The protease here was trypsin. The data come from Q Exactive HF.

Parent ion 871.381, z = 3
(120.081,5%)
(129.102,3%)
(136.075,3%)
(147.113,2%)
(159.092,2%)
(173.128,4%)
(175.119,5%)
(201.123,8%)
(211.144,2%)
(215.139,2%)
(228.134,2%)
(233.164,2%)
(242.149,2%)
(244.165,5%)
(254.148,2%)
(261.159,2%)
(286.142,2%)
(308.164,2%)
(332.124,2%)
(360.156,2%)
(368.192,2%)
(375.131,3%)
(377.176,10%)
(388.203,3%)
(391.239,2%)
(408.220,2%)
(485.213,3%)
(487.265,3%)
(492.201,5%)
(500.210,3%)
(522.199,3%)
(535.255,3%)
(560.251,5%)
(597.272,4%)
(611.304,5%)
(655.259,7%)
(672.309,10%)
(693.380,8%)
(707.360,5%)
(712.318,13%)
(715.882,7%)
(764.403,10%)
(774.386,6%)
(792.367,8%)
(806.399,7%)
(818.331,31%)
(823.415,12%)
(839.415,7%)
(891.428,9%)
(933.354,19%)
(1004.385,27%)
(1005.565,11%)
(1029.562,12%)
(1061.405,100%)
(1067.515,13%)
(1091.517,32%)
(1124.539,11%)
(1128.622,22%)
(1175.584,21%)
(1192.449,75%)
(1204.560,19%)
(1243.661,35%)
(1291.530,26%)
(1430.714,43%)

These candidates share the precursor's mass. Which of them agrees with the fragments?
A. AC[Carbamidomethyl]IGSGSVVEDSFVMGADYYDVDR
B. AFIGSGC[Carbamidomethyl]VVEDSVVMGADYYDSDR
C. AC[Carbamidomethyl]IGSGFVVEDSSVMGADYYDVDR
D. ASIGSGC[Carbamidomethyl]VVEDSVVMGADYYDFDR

Option B. Series b and y, matched ions: 1 for A, 12 for B, 3 for C and 1 for D.

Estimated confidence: 99%
Peak identities: [(1061.405, "y9+"), (1192.449, "y10+"), (818.331, "y6+"), (1004.385, "y8+"), (1291.530, "y11+"), (933.354, "y7+"), (377.176, "y3+"), (891.428, "b9+"), (792.367, "b8+"), (655.259, "y5+"), (492.201, "y4+"), (175.119, "y1+"), (120.081, "immonium F"), (136.075, "immonium Y"), (522.199, "y9-H2O++"), (375.131, "int(MGAD)"), (360.156, "y3-NH3+"), (261.159, "int(FI)"), (233.164, "int(FI-CO)")]